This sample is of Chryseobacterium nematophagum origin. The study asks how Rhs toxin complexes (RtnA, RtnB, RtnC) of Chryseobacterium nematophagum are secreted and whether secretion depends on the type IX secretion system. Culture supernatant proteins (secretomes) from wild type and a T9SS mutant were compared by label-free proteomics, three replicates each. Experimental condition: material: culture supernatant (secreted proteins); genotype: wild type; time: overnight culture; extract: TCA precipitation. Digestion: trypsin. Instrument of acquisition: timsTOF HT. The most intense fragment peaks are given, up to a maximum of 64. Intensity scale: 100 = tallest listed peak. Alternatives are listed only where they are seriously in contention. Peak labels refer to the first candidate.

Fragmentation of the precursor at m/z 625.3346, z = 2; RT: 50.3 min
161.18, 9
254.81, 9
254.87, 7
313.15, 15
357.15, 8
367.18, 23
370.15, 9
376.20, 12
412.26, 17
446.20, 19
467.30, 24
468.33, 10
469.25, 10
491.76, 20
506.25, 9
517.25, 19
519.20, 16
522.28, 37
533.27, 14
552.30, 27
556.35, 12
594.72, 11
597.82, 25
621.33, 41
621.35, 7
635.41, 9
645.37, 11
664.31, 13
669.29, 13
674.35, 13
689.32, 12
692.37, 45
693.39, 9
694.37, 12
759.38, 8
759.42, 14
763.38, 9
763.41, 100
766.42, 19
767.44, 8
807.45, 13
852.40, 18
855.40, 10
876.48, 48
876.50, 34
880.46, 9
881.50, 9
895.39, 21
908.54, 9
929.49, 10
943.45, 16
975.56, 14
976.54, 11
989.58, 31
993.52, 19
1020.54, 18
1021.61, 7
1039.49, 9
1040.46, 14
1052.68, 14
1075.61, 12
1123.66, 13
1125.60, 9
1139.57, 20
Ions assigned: 522.28 -> y(4) | 621.33 -> y(5) | 692.37 -> y(6) | 763.41 -> y(7) | 876.50 -> y(8) | 989.58 -> y(9) | 376.20 -> y(3)-NH3 | 674.35 -> y(6)-H2O | 552.30 -> y(10)-NH3^2 | 469.25 -> b(4)-H2O
Call: EMLIAAVEFAR [secure]
Mass error: +0.8 ppm
Explained intensity: 32%
Bonds covered: 6 of 10
Measured neutral mass: 1248.655 Da
Order not fixed by the main ion series: E1-M2, E8-R11